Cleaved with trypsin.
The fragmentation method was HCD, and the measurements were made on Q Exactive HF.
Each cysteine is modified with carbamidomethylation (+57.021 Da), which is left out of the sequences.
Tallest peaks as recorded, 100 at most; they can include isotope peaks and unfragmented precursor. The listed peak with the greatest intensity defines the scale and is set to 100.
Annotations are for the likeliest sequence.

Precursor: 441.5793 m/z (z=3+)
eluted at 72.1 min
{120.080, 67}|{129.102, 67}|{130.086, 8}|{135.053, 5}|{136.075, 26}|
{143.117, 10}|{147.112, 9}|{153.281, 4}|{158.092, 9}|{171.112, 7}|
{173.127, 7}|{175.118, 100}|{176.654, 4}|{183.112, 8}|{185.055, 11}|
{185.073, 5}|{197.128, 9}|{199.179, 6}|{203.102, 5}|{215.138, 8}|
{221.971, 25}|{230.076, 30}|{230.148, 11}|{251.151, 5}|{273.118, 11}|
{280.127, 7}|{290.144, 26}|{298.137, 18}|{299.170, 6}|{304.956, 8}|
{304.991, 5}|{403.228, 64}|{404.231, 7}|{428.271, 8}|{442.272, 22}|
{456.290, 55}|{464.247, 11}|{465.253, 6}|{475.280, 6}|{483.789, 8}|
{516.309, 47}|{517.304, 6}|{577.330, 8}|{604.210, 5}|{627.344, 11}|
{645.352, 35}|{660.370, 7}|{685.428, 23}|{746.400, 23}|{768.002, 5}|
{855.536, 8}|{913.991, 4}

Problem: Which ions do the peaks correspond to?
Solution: y1 = 175.118 | y2 = 290.144 | y3 = 403.228 | y4 = 516.309 | y5 = 645.352 | y6 = 746.400 | b2 = 230.148 | b4 = 464.247 | b5 = 577.330 | y1-NH3 = 158.092 | y2-NH3 = 273.118 | y5-H2O = 627.344 | b3-H2O = 299.170 | b6-H2O = 660.370 | internal LT-H2O = 197.128 | internal LT = 215.138 | immonium F = 120.080 | y3+i = 404.231 | b4+i = 465.253

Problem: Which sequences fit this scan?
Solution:
* KTSFLTELIDR (99%)

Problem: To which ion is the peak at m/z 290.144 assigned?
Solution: m/z 290.144 is y2: the last 2 residues (DR), charge 1+.